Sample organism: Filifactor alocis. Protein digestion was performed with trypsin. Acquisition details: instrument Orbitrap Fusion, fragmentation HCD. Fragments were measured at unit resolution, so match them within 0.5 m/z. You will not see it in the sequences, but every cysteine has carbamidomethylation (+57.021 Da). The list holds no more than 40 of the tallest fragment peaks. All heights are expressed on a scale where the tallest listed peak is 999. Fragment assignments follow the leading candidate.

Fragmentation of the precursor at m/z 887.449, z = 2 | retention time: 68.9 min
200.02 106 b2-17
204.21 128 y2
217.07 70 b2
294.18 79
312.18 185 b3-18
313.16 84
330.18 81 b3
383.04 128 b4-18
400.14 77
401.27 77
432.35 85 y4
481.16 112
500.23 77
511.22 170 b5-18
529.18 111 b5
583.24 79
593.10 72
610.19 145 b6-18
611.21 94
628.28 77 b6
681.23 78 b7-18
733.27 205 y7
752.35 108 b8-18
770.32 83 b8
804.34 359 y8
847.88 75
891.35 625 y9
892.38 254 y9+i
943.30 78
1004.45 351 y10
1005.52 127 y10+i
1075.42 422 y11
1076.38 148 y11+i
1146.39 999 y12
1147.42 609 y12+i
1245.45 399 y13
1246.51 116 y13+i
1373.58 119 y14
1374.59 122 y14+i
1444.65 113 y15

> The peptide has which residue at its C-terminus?
Lysine, i.e. K.

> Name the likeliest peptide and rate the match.
- ESIAQVAAISAGDEEVGK, probability 99%

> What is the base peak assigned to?
Identity of m/z 1146.39: y12 - the last 12 residues (AAISAGDEEVGK), charge 1+.

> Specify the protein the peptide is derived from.
Chaperonin GroEL (groEL, D6GT67), residues 141 to 158.

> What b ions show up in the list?
b2, b3, b5, b6 and b8.